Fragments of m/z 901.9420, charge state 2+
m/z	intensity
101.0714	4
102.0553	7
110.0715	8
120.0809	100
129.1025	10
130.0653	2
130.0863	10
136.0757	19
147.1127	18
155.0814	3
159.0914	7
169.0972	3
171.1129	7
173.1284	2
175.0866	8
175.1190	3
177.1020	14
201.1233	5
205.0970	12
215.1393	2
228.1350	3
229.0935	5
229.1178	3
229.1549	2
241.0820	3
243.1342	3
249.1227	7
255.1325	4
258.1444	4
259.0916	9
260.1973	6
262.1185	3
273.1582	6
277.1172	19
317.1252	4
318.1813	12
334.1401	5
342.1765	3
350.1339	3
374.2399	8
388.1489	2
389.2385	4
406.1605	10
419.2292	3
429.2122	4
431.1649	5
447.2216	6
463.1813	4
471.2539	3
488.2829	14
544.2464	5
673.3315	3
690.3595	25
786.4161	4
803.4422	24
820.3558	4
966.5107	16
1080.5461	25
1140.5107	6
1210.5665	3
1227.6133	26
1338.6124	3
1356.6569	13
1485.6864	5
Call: LGFEEFNYLW(+15.99)NNIK (highly likely)
Modifications: oxidation on W10 | Chemical formula: C86H119N19O24 | Precursor mass error: +1.1 ppm | Intensity explained: 84% | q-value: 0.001 | Species: Danio rerio | Precursor neutral mass: 1801.869 Da
Matched peaks:
imm(E): 102.0553
imm(F): 120.0809
y1-H2O: 129.1025
y1-NH3: 130.0863
imm(Y): 136.0757
y1: 147.1127
imm(W): 159.0914
b2: 171.1129
int GF-CO: 177.1020
int GF: 205.0970
int NI: 228.1350
int NN: 229.0935
int EE-H2O: 241.0820
int FE-CO: 249.1227
int EE: 259.0916
y2: 260.1973
int FN: 262.1185
int FE: 277.1172
int W(+15.99)N: 317.1252
b3: 318.1813
int GFE: 334.1401
int NNI: 342.1765
y3: 374.2399
int FEE-H2O: 388.1489
int FEE: 406.1605
a4: 419.2292
b4-H2O: 429.2122
int W(+15.99)NN: 431.1649
b4: 447.2216
int GFEE: 463.1813
y4-NH3: 471.2539
y4: 488.2829
y5-NH3: 673.3315
y5: 690.3595
y6-NH3: 786.4161
y6: 803.4422
b7-NH3: 820.3558
y7: 966.5107
y8: 1080.5461
y9: 1227.6133
y10: 1356.6569

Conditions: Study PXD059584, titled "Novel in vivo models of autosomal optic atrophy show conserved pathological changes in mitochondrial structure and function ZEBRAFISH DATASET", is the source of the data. Organism: Danio rerio. Proteins were digested with trypsin. Acquisition instrument: Q Exactive. Charge deconvolution was applied to those fragments whose charge was readable.